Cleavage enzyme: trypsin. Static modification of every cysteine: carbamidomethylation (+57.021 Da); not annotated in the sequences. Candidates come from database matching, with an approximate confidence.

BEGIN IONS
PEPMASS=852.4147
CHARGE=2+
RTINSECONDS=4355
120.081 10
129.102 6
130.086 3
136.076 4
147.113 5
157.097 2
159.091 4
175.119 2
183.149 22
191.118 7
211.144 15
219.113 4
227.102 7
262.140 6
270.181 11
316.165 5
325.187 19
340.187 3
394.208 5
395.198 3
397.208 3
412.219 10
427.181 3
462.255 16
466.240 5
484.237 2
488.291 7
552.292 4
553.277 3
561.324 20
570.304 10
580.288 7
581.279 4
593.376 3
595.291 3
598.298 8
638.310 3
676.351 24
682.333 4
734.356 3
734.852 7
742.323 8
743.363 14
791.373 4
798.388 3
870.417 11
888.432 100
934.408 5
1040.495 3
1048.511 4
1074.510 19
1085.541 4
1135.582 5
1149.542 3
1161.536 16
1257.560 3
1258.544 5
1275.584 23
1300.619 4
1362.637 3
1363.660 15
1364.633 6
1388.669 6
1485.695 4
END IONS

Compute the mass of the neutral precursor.
First m/z − 1.00728, then × 2: 1702.815 Da.

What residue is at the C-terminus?
It is lysine (K).

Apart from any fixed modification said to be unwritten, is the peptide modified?
Yes, list deamidation on N10.

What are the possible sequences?
FAPLNSWPDN(deam)VSLDK
Certainty: confident, 99%

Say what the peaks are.
888.432	y8
676.351	y6
1275.584	y11
183.149	internal-PL-CO
561.324	y5
325.187	internal-PLN
1074.510	y9
1161.536	y10
462.255	y4
211.144	internal-PL
743.363	y13 2+
870.417	y8-H2O
120.081	immonium F
412.219	internal-PLNS
598.298	internal-PLNSW
191.118	a2
734.852	y13-NH3 2+
262.140	y2
129.102	y1-H2O
1388.669	y12
316.165	b3
147.113	y1
159.091	immonium W
219.113	b2
581.279	y10 2+
791.373	y7
798.388	b7-H2O
130.086	y1-NH3
734.356	y13-H2O 2+
427.181	internal-PDN(deam)V